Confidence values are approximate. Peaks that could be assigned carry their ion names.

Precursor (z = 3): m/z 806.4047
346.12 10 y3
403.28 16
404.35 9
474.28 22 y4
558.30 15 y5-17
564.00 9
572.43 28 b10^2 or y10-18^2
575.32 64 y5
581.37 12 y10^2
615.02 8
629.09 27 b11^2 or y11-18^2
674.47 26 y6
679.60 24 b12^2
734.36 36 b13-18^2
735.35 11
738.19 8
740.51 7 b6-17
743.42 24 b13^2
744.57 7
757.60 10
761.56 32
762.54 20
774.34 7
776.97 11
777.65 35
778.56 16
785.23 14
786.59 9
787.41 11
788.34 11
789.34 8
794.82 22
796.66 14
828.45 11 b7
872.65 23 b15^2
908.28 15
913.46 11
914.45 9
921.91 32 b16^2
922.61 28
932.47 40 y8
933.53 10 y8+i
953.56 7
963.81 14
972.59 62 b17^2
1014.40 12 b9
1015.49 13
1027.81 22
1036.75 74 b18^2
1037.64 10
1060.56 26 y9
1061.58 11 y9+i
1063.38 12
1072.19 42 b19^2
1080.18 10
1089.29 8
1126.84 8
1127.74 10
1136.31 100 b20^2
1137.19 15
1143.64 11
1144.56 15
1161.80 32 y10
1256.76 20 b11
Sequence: LQQKQMAGEEITQEEVTQAQK
Probability: 0.99
Molecular formula: C100H169N29O38S
Precursor mass error: +0.8 ppm
Matched intensity: 61%
Backbone bonds with an ion: 11 of 20
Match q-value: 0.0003
Organism: Bacillus subtilis
Precursor neutral mass: 2416.192 Da

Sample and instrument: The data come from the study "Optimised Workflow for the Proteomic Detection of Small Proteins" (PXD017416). Sample: Bacillus subtilis subsp. subtilis str. 168. Recorded for this sample: strain: 168 trp+; material: cells (intracellular proteins); extract: Arg-C digest; method: LTQ Orbitrap Elite, CID. The experiment used CID for fragmentation. Expect fragment mass errors of up to 0.5 m/z.